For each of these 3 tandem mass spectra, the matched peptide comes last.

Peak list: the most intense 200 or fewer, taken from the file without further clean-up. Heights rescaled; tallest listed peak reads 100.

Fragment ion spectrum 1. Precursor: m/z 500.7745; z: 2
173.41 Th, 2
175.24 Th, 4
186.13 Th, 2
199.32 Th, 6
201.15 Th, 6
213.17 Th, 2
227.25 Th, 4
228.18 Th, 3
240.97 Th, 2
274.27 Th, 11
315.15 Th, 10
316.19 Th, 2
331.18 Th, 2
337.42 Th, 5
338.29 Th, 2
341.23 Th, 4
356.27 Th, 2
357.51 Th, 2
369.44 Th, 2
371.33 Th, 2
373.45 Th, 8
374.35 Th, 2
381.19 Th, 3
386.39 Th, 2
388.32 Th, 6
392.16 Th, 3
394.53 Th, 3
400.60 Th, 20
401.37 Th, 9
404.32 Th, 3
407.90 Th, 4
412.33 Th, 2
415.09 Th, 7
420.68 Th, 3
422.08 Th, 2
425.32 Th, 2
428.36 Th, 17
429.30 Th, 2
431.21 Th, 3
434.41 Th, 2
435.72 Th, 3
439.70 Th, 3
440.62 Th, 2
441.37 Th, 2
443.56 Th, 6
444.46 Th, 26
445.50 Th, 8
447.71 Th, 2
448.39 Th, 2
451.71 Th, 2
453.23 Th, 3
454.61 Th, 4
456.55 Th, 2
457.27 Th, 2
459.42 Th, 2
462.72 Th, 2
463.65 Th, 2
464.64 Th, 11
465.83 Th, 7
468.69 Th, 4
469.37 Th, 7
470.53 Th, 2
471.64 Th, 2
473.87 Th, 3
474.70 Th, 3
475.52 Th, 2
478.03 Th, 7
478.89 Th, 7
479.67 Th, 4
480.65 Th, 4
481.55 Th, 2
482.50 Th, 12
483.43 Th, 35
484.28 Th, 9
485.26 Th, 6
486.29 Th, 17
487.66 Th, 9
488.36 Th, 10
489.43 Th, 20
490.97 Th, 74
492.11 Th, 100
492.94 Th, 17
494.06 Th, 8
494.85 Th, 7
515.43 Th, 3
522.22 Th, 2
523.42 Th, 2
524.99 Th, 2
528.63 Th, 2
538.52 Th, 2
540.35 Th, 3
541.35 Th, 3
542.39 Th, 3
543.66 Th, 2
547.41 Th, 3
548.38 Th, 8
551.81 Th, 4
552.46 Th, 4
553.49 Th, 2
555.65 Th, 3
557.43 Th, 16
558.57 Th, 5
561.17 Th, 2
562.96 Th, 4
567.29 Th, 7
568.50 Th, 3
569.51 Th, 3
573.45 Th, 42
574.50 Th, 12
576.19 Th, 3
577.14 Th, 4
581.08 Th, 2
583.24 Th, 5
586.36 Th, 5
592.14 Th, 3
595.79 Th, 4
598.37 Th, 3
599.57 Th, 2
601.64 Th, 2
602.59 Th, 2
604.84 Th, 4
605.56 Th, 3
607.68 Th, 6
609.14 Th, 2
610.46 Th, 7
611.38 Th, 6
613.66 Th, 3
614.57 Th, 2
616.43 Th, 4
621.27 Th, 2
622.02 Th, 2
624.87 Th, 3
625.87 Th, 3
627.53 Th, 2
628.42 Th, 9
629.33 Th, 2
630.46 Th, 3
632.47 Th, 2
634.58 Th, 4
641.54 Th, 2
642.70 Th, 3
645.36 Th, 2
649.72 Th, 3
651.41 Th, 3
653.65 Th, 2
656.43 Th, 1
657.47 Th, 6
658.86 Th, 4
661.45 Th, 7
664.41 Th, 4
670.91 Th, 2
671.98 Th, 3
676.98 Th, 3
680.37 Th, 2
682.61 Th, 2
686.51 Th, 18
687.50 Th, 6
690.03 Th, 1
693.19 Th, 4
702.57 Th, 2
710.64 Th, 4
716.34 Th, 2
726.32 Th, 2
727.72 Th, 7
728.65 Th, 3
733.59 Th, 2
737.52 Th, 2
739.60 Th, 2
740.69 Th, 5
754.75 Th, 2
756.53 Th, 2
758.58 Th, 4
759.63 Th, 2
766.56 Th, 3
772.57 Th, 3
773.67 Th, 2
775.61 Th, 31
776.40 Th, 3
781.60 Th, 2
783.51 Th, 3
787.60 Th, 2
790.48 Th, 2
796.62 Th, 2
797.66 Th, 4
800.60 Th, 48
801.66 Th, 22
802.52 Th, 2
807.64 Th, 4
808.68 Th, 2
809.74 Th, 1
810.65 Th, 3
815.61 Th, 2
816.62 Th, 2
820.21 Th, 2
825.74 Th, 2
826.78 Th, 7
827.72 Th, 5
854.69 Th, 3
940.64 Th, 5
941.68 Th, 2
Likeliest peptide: AENLEAVVR
Assignment confidence: very strong, 99%
Other candidates: nothing close
Protein match: Agenet domain-containing protein (SELMODRAFT_415212, D8RVD7)
Assigned peaks: 175.24 is y1, 274.27 is y2, 373.45 is y3, 444.46 is y4, 573.45 is y5, 686.51 is y6, 800.60 is y7, 315.15 is b3, 428.36 is b4, 557.43 is b5, 628.42 is b6, 540.35 is b5-NH3, 492.11 is p-H2O²⁺, 374.35 is y3+i, 429.30 is b4+i, 445.50 is y4+i, 558.57 is b5+i, 574.50 is y5+i, 629.33 is b6+i, 687.50 is y6+i, 801.66 is y7+i

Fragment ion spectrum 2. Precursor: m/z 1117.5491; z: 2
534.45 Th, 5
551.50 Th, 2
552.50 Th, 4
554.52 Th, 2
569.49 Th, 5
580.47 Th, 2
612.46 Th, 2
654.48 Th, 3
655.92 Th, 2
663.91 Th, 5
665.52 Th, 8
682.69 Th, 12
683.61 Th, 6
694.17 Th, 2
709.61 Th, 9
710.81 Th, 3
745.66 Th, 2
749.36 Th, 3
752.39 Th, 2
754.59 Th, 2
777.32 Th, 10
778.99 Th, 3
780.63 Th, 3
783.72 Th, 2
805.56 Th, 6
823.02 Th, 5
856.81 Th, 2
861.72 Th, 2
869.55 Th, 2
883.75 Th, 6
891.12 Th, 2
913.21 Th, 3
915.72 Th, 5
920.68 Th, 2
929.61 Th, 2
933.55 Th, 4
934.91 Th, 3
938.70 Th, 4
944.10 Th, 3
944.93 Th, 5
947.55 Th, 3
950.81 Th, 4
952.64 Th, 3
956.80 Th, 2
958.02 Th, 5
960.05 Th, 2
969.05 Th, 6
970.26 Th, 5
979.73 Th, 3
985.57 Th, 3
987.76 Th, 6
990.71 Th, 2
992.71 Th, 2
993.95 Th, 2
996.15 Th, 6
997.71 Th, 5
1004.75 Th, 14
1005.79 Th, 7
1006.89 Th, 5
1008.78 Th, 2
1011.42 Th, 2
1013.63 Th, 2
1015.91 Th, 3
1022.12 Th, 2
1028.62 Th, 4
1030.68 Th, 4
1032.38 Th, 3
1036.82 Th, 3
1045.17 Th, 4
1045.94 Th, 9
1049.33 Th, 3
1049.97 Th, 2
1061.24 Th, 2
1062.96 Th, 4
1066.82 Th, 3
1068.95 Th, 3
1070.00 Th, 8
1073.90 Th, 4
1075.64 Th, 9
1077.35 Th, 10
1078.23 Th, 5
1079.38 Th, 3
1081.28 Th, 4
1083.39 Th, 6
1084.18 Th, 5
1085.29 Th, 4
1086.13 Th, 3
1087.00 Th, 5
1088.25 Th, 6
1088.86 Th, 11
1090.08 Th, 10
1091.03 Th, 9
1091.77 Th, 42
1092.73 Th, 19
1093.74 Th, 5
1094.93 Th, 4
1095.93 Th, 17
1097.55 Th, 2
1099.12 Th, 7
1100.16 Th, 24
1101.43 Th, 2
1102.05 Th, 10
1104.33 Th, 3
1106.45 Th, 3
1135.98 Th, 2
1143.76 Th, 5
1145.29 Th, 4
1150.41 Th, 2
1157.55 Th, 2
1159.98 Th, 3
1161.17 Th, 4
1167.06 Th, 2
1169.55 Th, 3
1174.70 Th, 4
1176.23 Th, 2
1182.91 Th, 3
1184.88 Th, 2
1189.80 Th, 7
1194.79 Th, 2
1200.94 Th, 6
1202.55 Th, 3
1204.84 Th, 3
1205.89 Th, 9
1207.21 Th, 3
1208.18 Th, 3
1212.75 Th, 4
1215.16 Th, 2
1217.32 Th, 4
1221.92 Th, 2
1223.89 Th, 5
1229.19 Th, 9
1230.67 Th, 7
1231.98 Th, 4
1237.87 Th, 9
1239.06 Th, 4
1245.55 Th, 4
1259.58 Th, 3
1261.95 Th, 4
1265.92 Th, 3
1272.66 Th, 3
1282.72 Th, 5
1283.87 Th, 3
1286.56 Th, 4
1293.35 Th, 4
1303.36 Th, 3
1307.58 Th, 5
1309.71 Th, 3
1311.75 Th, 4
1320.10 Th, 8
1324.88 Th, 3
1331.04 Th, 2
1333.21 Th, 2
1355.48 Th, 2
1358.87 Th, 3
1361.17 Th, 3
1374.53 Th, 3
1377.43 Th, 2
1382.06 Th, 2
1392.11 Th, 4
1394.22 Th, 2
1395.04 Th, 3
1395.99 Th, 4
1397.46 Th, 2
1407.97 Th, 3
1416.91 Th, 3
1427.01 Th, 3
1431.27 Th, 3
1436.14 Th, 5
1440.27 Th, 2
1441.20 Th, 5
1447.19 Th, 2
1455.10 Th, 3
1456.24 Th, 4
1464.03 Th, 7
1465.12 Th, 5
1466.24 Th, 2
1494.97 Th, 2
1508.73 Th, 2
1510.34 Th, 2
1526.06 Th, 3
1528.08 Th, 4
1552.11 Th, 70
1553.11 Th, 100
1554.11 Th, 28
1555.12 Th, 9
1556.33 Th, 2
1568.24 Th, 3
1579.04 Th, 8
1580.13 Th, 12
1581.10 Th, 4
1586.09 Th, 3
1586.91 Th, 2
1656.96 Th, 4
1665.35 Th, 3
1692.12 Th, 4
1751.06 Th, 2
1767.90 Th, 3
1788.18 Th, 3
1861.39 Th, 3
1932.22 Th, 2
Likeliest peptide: DEANLLDGSDISPVVELYER
Assignment confidence: strong, 90%
Other candidates: nothing close
Assigned peaks: 580.47 is y4, 709.61 is y5, 1004.75 is y8, 1091.77 is y9, 1204.84 is y10, 1320.10 is y11, 1579.04 is y14, 1692.12 is y15, 915.72 is b9, 1030.68 is b10, 1143.76 is b11, 1230.67 is b12, 1526.06 is b15, 754.59 is b7-NH3, 1013.63 is b10-NH3, 1212.75 is b12-H2O, 1751.06 is b17-NH3, 1005.79 is y8+i, 1092.73 is y9+i

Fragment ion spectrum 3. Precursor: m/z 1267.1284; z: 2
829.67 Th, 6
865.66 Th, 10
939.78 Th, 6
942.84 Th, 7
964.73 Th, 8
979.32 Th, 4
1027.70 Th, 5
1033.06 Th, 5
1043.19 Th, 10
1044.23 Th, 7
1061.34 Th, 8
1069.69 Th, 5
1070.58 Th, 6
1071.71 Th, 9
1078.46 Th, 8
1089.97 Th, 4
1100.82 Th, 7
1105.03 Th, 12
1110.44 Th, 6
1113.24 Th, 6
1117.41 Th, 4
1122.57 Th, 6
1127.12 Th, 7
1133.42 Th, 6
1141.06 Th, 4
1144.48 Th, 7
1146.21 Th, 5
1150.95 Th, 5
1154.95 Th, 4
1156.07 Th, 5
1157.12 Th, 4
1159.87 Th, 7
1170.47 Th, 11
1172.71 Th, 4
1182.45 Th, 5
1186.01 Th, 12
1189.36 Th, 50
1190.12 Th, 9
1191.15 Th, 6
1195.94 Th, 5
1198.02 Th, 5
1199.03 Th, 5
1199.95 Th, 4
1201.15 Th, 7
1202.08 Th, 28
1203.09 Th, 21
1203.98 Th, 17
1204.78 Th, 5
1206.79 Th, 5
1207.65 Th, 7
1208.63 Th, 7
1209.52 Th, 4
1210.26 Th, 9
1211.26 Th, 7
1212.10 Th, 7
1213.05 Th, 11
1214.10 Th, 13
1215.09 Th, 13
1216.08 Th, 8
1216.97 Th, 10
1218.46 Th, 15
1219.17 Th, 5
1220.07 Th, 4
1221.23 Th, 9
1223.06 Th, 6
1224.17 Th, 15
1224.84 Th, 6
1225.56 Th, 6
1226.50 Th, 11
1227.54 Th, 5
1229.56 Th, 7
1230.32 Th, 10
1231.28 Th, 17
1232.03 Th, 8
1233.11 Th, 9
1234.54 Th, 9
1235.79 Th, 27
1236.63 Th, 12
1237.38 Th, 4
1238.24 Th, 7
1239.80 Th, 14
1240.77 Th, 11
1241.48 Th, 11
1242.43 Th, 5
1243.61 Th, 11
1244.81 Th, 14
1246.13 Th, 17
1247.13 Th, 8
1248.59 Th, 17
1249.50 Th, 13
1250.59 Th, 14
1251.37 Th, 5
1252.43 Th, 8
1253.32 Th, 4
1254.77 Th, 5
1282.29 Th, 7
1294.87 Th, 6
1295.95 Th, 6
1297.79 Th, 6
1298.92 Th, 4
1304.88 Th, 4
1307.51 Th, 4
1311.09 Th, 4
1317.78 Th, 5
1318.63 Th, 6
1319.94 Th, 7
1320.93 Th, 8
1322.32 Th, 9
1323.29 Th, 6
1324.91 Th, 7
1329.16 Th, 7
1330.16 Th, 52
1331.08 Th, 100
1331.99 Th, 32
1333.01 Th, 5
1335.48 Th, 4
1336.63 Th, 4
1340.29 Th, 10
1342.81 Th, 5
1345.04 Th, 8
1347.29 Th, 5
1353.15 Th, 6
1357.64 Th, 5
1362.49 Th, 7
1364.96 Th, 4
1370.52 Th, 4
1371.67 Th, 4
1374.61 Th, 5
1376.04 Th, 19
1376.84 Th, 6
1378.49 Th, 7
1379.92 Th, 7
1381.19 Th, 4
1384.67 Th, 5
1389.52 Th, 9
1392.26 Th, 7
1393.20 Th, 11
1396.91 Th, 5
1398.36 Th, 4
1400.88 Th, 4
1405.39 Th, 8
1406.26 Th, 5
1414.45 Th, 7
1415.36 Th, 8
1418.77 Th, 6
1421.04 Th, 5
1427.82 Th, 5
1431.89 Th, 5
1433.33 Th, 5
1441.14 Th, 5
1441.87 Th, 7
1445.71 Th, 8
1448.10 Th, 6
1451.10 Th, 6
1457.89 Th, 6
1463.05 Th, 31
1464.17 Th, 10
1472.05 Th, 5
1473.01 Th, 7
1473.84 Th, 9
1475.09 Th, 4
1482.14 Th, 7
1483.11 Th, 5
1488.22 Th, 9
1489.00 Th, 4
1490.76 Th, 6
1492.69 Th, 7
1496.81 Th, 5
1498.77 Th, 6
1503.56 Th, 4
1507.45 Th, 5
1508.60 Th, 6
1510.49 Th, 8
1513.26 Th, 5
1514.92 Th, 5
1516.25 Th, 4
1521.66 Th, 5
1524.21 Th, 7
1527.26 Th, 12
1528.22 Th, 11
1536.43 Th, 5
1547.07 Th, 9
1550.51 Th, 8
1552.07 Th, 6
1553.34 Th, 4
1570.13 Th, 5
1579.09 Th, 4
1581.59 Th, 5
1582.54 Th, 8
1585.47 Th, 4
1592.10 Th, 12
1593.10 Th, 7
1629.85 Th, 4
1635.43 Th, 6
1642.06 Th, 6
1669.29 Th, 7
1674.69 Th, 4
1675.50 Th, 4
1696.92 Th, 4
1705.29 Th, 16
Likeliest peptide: DVEVTDAVIESPNSIVFTQAENR
Assignment confidence: strong, 90%
Other candidates: nothing close
Protein match: ornithine carbamoyltransferase (SELMODRAFT_184194, D8SZY7)
Assigned peaks: 865.66 is y7, 964.73 is y8, 1376.04 is y12, 1463.05 is y13, 1592.10 is y14, 1705.29 is y15, 829.67 is b8, 942.84 is b9, 1071.71 is b10, 1570.13 is b15, 1376.84 is y12+i, 1464.17 is y13+i, 1593.10 is y14+i

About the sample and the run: The sample comes from Selaginella moellendorffii. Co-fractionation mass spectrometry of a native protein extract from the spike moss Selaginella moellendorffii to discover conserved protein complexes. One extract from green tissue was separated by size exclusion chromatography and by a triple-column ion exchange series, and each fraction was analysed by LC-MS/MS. Digestion was done with trypsin. Source instrument: Orbitrap Fusion Lumos. MS2 resolution: low (0.5 m/z tolerance).